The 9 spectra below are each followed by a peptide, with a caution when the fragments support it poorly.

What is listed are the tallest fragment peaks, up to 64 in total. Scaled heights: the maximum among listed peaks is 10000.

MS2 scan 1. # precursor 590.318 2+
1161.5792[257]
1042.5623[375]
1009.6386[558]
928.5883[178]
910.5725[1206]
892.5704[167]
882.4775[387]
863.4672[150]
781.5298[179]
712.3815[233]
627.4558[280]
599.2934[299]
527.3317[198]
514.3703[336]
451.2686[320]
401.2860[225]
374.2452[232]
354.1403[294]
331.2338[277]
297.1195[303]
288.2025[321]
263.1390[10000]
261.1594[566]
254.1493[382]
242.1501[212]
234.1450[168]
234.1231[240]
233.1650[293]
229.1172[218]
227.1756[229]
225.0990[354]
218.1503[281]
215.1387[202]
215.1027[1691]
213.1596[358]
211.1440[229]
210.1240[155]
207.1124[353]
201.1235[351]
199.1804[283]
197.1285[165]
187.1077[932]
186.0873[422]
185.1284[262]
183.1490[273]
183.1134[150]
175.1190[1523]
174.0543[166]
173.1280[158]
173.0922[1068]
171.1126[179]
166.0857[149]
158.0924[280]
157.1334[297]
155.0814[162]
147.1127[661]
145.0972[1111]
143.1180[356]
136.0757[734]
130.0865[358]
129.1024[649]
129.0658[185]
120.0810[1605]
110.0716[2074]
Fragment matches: 175.1190 is y1; 288.2025 is y2; 1042.5623 is y8; 225.0990 is b2; 451.2686 is b4; 158.0924 is y1-NH3; 110.0716 is Imm-H; 136.0757 is Imm-Y
Sequence: HSILYDYIR - about even, 45%

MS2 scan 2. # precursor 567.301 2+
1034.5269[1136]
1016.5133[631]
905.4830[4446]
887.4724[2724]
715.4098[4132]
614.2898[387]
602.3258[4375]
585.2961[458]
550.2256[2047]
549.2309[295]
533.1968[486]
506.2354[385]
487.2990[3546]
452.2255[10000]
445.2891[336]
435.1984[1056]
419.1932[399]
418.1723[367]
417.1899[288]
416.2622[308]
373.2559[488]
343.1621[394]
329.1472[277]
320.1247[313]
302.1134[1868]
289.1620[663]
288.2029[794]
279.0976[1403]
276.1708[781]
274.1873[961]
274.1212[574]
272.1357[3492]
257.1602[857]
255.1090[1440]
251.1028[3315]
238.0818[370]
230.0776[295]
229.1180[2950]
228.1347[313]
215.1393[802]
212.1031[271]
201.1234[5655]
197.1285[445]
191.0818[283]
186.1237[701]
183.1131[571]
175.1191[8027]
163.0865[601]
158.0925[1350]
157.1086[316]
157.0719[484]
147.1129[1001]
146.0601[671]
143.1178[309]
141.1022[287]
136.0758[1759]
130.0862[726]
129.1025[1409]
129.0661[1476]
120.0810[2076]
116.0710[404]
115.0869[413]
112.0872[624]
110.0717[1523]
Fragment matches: 175.1191 is y1; 274.1873 is y2; 373.2559 is y3; 487.2990 is y4; 602.3258 is y5; 715.4098 is y6; 905.4830 is y7; 1034.5269 is y8; 229.1180 is b2; 419.1932 is b3; 157.1086 is y1-H2O; 158.0925 is y1-NH3; 257.1602 is y2-NH3; 585.2961 is y5-NH3; 887.4724 is y7-H2O; 1016.5133 is y8-H2O; 201.1234 is a2; 230.0776 is int DN; 302.1134 is int EW(+3.99)-H2O; 320.1247 is int EW(+3.99); 329.1472 is int DNV; 343.1621 is int IDN; 112.0872 is Imm-R-NH3
Sequence: VEW(+3.99)IDNVVR - highly likely, 90%
Order not fixed by the main ion series: none

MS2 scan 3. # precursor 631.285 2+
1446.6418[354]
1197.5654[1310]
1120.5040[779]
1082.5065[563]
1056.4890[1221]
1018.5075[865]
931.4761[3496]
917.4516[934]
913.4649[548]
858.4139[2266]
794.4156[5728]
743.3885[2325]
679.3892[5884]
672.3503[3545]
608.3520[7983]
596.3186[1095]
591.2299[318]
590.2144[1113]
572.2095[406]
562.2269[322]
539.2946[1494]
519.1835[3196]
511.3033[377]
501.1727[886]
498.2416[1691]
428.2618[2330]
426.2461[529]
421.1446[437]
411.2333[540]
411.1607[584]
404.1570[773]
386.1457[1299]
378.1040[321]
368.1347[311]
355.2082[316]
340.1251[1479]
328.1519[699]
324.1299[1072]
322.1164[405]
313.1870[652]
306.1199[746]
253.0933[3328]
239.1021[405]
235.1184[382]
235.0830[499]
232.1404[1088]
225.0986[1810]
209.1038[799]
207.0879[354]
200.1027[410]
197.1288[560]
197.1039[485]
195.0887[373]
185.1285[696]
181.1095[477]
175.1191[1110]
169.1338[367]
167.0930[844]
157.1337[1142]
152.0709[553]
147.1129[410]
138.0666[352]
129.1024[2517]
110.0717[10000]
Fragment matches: -
Sequence: unknown

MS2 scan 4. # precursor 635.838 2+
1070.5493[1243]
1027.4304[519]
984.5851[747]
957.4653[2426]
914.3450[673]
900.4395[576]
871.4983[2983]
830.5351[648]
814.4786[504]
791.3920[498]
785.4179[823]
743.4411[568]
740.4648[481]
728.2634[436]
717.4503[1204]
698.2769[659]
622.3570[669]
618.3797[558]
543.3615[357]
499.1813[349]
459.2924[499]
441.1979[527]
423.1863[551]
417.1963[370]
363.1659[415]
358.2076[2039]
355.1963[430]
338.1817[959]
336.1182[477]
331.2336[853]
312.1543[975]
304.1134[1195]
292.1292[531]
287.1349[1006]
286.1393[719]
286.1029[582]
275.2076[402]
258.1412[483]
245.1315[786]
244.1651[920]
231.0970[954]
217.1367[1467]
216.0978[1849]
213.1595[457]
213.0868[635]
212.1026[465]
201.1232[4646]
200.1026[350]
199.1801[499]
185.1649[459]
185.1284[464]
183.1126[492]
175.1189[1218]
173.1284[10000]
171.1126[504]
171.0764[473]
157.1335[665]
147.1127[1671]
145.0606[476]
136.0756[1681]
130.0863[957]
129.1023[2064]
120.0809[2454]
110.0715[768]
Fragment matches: 147.1127 is y1; 331.2336 is y3; 459.2924 is y4; 622.3570 is y5; 785.4179 is y6; 900.4395 is y7; 957.4653 is y8; 1070.5493 is y9; 201.1232 is b2; 129.1023 is y1-H2O; 130.0863 is y1-NH3; 183.1126 is b2-H2O; 173.1284 is a2; 286.1393 is int LGD; 336.1182 is int GDY; 363.1659 is int YQA; 499.1813 is int GDYY; 136.0756 is Imm-Y
Sequence: SLLGDYYQAIK - almost certain, 99%
Peptide ends: one end was not made by the enzyme | Order not fixed by the main ion series: S1-L2, A9-I10

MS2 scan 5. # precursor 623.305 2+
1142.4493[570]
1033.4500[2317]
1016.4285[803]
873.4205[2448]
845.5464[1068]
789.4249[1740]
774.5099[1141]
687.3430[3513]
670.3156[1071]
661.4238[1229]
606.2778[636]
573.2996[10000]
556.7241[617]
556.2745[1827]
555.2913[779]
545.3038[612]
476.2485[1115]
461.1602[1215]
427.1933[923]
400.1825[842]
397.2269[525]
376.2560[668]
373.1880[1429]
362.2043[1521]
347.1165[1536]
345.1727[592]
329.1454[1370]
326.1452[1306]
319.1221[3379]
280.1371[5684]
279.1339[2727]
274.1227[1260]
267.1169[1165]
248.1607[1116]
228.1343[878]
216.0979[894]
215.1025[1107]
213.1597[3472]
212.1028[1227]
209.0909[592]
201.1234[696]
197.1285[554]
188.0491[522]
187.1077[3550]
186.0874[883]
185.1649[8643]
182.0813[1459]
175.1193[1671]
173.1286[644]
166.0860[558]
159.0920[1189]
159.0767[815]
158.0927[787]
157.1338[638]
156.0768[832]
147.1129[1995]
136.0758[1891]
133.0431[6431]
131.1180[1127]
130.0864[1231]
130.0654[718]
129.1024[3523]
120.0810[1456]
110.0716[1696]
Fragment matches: 147.1129 is y1; 248.1607 is y2; 362.2043 is y3; 476.2485 is y4; 573.2996 is y5; 687.3430 is y6; 873.4205 is y7; 1033.4500 is y8; 213.1597 is b2; 373.1880 is b3; 129.1024 is y1-H2O; 130.0864 is y1-NH3; 555.2913 is y5-H2O; 556.2745 is y5-NH3; 670.3156 is y6-NH3; 1016.4285 is y8-NH3; 185.1649 is a2; 212.1028 is int NP; 216.0979 is int NT; 274.1227 is int LC(+57.02); 319.1221 is int C(+57.02)W-CO; 326.1452 is int NPN; 347.1165 is int C(+57.02)W; 427.1933 is int PNNT; 461.1602 is int C(+57.02)WN; 133.0431 is Imm-C(cam); 159.0920 is Imm-W
Sequence: VLC(+57.02)WNPNNTK - almost certain, 99%
Order not fixed by the main ion series: V1-L2

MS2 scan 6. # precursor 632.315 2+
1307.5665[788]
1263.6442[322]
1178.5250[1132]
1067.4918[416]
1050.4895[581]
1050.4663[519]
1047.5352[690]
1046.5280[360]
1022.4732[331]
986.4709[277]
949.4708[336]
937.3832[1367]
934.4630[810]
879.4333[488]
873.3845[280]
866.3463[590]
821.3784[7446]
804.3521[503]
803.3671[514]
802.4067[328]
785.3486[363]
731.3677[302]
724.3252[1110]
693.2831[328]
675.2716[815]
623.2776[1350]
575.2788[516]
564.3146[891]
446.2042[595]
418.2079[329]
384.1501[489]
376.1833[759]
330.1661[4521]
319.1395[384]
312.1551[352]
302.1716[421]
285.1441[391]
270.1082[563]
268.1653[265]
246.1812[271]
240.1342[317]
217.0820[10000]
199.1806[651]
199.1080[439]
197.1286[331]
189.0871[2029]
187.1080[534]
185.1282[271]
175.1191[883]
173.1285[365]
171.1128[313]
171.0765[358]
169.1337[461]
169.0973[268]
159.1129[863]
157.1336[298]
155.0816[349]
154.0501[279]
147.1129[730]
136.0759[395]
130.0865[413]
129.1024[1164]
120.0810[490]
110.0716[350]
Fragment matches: 147.1129 is y1; 376.1833 is y3; 623.2776 is y5; 724.3252 is y6; 821.3784 is y7; 934.4630 is y8; 217.0820 is b2; 330.1661 is b3; 129.1024 is y1-H2O; 130.0865 is y1-NH3; 803.3671 is y7-H2O; 804.3521 is y7-NH3; 312.1551 is b3-H2O; 189.0871 is a2; 302.1716 is a3; 171.1128 is int PT-CO; 199.1080 is int PT; 446.2042 is int PTGW(+3.99); 675.2716 is int PTGW(+3.99)ND
Sequence: SELLPTGW(+3.99)NDK - highly likely, 90%
Order not fixed by the main ion series: S1-E2, G7-W8, N9-D10

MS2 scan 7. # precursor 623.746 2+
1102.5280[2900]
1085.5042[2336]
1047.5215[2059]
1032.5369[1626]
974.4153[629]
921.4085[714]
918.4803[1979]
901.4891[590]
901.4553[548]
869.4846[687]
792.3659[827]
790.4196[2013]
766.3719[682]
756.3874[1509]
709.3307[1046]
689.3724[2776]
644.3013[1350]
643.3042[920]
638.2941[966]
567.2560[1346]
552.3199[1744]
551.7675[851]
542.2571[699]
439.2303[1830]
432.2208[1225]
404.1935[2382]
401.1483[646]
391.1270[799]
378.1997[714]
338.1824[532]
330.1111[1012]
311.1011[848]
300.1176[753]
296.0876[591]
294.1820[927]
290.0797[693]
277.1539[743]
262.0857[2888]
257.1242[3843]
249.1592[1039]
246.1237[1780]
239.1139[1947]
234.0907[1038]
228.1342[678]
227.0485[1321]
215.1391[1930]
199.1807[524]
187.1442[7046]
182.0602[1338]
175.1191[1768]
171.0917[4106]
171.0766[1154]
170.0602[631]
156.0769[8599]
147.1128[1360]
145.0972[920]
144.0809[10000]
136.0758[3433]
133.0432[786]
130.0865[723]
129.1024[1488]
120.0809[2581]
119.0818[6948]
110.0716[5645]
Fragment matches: 156.0769 is y1; 257.1242 is y2; 404.1935 is y3; 567.2560 is y4; 638.2941 is y5; 709.3307 is y6; 262.0857 is b2; 391.1270 is b3; 239.1139 is y2-H2O; 792.3659 is y7-CH4SO; 921.4085 is y8-CH4SO; 234.0907 is a2; 110.0716 is Imm-H; 120.0809 is Imm-F; 133.0432 is Imm-C(cam); 136.0758 is Imm-Y
Sequence: TC(+57.02)EM(+15.99)AAYFTH - almost certain, 99%
Peptide ends: one end was not made by the enzyme | Order not fixed by the main ion series: T1-C2

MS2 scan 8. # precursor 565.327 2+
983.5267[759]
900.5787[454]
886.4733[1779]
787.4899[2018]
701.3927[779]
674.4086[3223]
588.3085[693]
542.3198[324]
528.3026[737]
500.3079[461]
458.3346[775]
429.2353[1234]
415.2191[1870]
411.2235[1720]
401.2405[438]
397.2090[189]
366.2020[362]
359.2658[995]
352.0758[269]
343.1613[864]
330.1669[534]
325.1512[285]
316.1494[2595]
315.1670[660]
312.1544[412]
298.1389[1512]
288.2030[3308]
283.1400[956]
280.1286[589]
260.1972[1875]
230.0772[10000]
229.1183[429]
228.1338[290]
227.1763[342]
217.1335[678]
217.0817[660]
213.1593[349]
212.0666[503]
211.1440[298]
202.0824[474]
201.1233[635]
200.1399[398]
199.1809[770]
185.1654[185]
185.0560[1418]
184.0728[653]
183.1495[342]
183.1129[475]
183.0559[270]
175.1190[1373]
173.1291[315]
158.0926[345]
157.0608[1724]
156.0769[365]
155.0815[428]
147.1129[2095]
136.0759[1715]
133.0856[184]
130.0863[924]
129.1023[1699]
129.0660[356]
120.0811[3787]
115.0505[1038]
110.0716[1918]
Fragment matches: 147.1129 is y1; 260.1972 is y2; 359.2658 is y3; 458.3346 is y4; 674.4086 is y6; 787.4899 is y7; 900.5787 is y8; 230.0772 is b2; 343.1613 is b3; 129.1023 is y1-H2O; 130.0863 is y1-NH3; 212.0666 is b2-H2O; 325.1512 is b3-H2O; 202.0824 is a2; 315.1670 is a3; 298.1389 is int SEV-H2O; 312.1544 is int LSE-H2O; 316.1494 is int SEV; 330.1669 is int LSE; 415.2191 is int SEVV; 429.2353 is int N(+0.98)LLS
Sequence: NN(+0.98)LLSEVVIK - more likely than not, 65%; alternatively N(+0.98)NLLSEVVIK - less likely, 25%

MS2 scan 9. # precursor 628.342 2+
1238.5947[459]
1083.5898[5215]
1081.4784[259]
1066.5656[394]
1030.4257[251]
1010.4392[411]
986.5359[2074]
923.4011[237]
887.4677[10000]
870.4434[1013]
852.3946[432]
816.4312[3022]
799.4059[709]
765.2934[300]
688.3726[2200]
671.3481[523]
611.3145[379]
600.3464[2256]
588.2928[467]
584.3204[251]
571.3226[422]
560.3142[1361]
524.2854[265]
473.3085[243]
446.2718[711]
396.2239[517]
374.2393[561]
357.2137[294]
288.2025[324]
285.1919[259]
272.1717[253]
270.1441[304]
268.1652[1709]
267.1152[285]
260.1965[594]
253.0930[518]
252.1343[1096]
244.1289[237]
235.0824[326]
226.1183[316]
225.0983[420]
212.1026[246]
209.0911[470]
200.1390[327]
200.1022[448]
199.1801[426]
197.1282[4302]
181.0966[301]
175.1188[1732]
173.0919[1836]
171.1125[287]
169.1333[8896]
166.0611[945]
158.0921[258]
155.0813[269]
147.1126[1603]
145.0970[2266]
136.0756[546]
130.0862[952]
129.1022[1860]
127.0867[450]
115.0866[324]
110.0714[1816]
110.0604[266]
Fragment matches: 175.1188 is y1; 288.2025 is y2; 446.2718 is y4; 560.3142 is y5; 688.3726 is y6; 816.4312 is y7; 887.4677 is y8; 986.5359 is y9; 1083.5898 is y10; 173.0919 is b2; 270.1441 is b3; 158.0921 is y1-NH3; 671.3481 is y6-NH3; 799.4059 is y7-NH3; 870.4434 is y8-NH3; 1066.5656 is y10-NH3; 155.0813 is b2-H2O; 252.1343 is b3-H2O; 145.0970 is a2; 169.1333 is int PV-CO; 171.1125 is int VA; 197.1282 is int PV; 200.1022 is int AQ; 268.1652 is int PVA; 396.2239 is int PVAQ; 524.2854 is int PVAQQ
Sequence: ATPVAQQNGTLR - almost certain, 99%
Peptide ends: one end was not made by the enzyme | Order not fixed by the main ion series: A1-T2, G9-T10

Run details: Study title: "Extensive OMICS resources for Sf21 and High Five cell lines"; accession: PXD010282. Species listed for the study: Spodoptera frugiperda and Trichoplusia ni. Digestion of the proteins employed trypsin. Note that fragments of known charge are reported as if singly charged.